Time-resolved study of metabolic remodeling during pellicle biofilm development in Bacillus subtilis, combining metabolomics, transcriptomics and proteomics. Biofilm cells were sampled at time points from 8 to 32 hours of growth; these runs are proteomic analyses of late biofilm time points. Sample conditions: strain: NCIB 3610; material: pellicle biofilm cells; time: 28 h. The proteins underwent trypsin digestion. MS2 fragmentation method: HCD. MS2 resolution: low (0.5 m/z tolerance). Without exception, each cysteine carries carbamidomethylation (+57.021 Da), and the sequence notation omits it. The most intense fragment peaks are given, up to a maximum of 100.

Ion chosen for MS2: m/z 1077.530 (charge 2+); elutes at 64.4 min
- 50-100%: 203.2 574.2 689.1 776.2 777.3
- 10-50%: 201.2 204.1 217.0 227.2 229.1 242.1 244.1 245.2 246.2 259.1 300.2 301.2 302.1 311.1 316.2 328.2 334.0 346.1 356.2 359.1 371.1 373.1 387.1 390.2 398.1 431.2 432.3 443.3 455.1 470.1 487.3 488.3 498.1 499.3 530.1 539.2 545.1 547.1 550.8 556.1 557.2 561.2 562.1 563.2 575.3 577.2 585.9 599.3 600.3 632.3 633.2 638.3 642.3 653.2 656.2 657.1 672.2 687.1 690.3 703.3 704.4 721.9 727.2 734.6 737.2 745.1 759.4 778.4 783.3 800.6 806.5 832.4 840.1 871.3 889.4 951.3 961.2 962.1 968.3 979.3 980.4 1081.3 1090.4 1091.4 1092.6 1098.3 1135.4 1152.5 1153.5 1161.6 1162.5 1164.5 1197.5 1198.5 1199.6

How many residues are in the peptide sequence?
Peptide length = 20 residues.

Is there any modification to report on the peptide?
Nope.

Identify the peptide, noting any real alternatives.
QLFTEDYALALISPSGNMPS [strong]

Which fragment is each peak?
y2 at 203.2; b2 at 242.1; y3 at 334.0; b3-H2O at 371.1; y7-NH3 at 672.2; y7 at 689.1; y8 at 776.2; y9-H2O at 871.3; y9 at 889.4; b8-NH3 at 951.3; b8 at 968.3; b9 at 1081.3; b10-NH3 at 1135.4; b10 at 1152.5

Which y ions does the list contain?
y2, y3, y7, y8 and y9.